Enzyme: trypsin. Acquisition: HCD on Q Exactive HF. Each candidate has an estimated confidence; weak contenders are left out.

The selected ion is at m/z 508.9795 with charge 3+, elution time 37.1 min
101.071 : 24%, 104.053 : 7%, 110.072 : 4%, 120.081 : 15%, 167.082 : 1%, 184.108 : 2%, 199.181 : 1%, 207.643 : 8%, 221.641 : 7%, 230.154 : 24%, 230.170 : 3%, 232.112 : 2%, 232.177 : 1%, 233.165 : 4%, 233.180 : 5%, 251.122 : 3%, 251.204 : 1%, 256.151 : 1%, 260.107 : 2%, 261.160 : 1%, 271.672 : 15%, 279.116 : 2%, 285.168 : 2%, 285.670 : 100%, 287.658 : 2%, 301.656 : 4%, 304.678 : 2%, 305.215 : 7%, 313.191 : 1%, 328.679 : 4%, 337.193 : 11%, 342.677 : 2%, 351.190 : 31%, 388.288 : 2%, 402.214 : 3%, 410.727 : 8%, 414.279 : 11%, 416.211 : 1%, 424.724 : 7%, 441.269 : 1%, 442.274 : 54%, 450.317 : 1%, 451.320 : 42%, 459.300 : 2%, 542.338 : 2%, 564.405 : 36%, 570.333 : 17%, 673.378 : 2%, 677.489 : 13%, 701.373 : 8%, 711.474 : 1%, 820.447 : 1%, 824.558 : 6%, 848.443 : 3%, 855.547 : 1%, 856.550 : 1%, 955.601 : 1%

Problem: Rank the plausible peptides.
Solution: [+304.2071]-HQMFLLK[+304.2071] (99%)

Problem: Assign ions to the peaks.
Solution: 101.071 is Q immonium, 104.053 is M immonium, 110.072 is H immonium, 120.081 is F immonium, 221.641 is b1²⁺, 232.112 is int. QM-CO, 233.165 is int. FL-CO, 251.122 is int. MF-CO, 260.107 is int. QM, 261.160 is int. FL, 279.116 is int. MF, 285.670 is b2²⁺, 305.215 is tag ion, 342.677 is b3-NH3²⁺, 351.190 is b3²⁺, 414.279 is a1, 416.211 is b4-NH3²⁺, 424.724 is b4²⁺, 442.274 is b1, 451.320 is y1, 542.338 is y6²⁺, 564.405 is y2, 570.333 is b2, 673.378 is a3, 677.489 is y3, 701.373 is b3, 820.447 is a4, 824.558 is y4, 848.443 is b4, 955.601 is y5

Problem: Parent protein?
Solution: Nuclear transport factor 2 (NUTF2, P61970), residues 100 to 106.

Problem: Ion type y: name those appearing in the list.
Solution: y1, y2, y3, y4, y5 and y6.

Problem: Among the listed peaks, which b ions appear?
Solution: b1, b2, b3 and b4.